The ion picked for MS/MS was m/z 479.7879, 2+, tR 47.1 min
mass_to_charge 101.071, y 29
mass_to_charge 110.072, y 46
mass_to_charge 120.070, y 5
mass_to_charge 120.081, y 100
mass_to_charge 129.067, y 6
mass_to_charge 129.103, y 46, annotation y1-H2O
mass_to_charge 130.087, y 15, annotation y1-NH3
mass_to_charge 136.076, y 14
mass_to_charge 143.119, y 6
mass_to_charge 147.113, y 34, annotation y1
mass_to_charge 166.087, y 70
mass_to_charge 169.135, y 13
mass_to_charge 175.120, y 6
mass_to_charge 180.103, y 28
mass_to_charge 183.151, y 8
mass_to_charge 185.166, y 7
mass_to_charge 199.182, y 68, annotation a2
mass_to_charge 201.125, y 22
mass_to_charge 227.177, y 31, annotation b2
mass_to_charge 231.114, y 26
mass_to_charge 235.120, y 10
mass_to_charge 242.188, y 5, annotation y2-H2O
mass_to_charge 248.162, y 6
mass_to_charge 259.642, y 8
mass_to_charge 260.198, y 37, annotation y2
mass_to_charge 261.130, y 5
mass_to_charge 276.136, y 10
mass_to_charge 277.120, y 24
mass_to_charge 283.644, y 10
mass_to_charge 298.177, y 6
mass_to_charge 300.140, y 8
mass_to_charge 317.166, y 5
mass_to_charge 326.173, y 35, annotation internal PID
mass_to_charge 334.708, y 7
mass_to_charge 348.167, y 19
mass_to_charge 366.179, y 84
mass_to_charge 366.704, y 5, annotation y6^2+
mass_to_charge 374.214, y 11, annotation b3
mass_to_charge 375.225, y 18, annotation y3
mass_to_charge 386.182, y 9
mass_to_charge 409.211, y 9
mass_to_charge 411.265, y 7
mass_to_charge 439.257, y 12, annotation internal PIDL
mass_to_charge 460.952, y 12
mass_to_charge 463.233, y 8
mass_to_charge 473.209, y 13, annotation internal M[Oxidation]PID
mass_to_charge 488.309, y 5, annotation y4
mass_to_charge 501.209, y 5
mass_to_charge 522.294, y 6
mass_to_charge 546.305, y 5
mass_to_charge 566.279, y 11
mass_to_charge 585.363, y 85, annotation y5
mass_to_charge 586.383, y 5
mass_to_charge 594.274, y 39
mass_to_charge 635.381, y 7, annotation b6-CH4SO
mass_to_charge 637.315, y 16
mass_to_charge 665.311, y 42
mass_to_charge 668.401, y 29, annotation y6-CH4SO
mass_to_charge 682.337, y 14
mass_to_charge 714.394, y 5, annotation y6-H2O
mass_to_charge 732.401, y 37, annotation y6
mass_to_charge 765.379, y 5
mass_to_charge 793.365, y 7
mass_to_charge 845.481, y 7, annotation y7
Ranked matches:
1. LLM[Oxidation]PIDLK 0.99
Formula: C44H79N9O12S; Theoretical neutral mass: 957.5569 Da; Explained intensity: 39%; Bonds covered: 7 of 7; Source protein: Presequence protease, mitochondrial (CYM1, P32898); Organism: Saccharomyces cerevisiae; Precursor neutral mass: 957.561 Da; Order not shown by the fragments: none

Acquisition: Taxon: Saccharomyces cerevisiae. Recorded for this sample: material: mitochondria; genotype: fmp40 deletion; method: Orbitrap Exploris 480, DDA positive mode. The proteins had been digested by trypsin. Fragmentation was done with HCD.